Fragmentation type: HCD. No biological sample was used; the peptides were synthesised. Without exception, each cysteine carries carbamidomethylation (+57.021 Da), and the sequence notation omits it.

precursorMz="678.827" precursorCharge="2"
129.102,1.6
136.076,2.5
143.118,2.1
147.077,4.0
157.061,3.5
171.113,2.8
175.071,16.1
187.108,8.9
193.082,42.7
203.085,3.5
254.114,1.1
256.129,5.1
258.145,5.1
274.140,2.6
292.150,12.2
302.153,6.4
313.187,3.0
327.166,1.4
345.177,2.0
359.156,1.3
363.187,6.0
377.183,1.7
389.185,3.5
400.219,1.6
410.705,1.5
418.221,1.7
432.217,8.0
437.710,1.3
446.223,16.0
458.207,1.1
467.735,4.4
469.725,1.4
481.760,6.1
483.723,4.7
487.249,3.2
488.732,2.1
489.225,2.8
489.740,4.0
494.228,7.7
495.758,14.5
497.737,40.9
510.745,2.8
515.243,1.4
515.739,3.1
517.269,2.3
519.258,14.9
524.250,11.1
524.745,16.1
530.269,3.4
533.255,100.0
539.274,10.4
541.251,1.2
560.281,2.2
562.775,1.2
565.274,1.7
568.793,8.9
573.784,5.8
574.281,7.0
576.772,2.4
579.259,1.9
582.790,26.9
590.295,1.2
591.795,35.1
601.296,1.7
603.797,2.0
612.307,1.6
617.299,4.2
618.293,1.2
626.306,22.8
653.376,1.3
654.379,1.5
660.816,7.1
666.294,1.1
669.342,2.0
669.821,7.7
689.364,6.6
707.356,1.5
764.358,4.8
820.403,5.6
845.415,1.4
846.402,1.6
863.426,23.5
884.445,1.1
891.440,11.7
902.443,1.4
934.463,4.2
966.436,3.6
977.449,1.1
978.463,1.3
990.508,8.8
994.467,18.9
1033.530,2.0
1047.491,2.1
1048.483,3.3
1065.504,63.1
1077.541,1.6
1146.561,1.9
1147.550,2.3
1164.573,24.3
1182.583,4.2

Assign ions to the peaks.
193.082 → y2
292.150 → y3
363.187 → y4
494.228 → y5
1182.583 → y11
591.795 → y11^2
175.071 → b2
359.156 → b4
487.249 → b5
601.296 → b6
764.358 → b7
863.426 → b8
432.217 → b8^2
994.467 → b9
497.737 → b9^2
1065.504 → b10
533.255 → b10^2
1164.573 → b11
582.790 → b11^2
626.306 → b12^2
274.140 → y3-H2O
345.177 → y4-H2O
157.061 → b2-H2O
254.114 → b3-H2O
845.415 → b8-H2O
846.402 → b8-NH3
977.449 → b9-NH3
488.732 → b9-H2O^2
489.225 → b9-NH3^2
1047.491 → b10-H2O
1048.483 → b10-NH3
524.250 → b10-H2O^2
524.745 → b10-NH3^2
1146.561 → b11-H2O
1147.550 → b11-NH3
573.784 → b11-H2O^2
574.281 → b11-NH3^2
617.299 → b12-H2O^2
147.077 → a2
669.821 → parent-H2O^2
143.118 → int. AV-CO
171.113 → int. AV
187.108 → int. VS
203.085 → int. MA
258.145 → int. AVS
302.153 → int. VMA
313.187 → int. PSK
377.183 → int. NYV
389.185 → int. MAVS
400.219 → int. SPSK
590.295 → int. PSKNY
689.364 → int. PSKNYV
136.076 → immonium Y

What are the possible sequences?
SSPSKNYVMAVSS
Confidence in the match: near certain

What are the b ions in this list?
b2, b4, b5, b6, b7, b8, b9, b10, b11 and b12.

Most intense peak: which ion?
m/z 533.255 corresponds to b10^2, i.e. the first 10 residues (SSPSKNYVMA), charge 2+.